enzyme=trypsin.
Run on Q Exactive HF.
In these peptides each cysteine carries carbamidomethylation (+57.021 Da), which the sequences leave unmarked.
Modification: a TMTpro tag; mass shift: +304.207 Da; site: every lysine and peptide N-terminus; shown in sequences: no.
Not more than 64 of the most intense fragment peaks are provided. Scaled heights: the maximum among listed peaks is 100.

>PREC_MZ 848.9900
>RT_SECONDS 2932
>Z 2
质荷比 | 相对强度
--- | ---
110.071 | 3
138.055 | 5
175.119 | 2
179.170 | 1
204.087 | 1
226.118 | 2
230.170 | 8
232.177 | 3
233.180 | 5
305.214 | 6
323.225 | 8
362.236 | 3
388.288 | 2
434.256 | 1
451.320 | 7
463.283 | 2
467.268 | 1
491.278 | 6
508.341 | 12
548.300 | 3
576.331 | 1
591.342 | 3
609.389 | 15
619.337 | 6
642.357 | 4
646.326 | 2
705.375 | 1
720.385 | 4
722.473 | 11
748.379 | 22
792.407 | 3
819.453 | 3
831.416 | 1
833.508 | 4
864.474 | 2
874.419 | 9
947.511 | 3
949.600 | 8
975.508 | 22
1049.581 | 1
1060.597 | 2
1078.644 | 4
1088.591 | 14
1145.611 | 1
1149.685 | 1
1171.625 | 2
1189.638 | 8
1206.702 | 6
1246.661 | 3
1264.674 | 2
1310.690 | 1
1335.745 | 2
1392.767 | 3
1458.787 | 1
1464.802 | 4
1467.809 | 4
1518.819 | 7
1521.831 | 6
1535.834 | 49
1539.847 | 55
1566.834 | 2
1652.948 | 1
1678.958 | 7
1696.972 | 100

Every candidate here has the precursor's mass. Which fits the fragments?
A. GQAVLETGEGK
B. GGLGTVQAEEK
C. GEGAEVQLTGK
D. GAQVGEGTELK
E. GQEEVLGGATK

C, GEGAEVQLTGK. Matched b and y ions: 7 for A, 4 for B, 18 for C, 4 for D and 9 for E.

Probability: 0.99
Peak assignments:
m/z 1696.972: parent
m/z 748.379: b5
m/z 975.508: b7
m/z 609.389: y3
m/z 1088.591: b8
m/z 508.341: y2
m/z 722.473: y4
m/z 1189.638: b9
m/z 949.600: y6
m/z 451.320: y1
m/z 619.337: b4
m/z 491.278: b2
m/z 305.214: tag ion
m/z 1206.702: y9
m/z 1078.644: y7
m/z 720.385: a5
m/z 833.508: y5-NH3
m/z 548.300: b3
m/z 362.236: b1
m/z 1246.661: b10
m/z 947.511: a7
m/z 591.342: a4
m/z 1171.625: b9-H2O
m/z 1060.597: a8
m/z 463.283: a2
m/z 1335.745: y10
m/z 1149.685: y8